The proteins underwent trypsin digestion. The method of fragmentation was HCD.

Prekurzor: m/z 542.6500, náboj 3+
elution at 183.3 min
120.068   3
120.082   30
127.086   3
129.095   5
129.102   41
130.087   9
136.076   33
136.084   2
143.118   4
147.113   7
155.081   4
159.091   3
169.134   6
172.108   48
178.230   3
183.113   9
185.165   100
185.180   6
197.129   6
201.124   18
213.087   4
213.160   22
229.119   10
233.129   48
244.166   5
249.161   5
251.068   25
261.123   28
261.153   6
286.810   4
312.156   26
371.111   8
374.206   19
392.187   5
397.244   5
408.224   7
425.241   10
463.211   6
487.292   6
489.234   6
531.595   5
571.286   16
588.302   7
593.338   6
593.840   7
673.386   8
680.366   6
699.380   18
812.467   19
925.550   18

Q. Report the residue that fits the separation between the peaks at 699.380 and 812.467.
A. A residue mass of 113.084, that of leucine or isoleucine (L/I), matches the observed gap of 113.087.

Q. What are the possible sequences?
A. LVLDPYLLKYFNK
P(correct): 99%
Other possibilities: nothing close

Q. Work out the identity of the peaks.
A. 147.113 -> y1; 261.153 -> y2; 408.224 -> y3; 571.286 -> y4; 699.380 -> y5; 812.467 -> y6; 925.550 -> y7; 593.338 -> y9^2; 213.160 -> b2; 129.102 -> y1-H2O; 130.087 -> y1-NH3; 185.165 -> a2; 201.124 -> int LD-CO; 213.087 -> int DP; 229.119 -> int LD; 233.129 -> int PY-CO; 261.123 -> int PY; 374.206 -> int PYL; 425.241 -> int VLDP; 487.292 -> int PYLL; 489.234 -> int LDPY; 120.082 -> imm. F; 136.076 -> imm. Y; 593.840 -> y9^2 isotope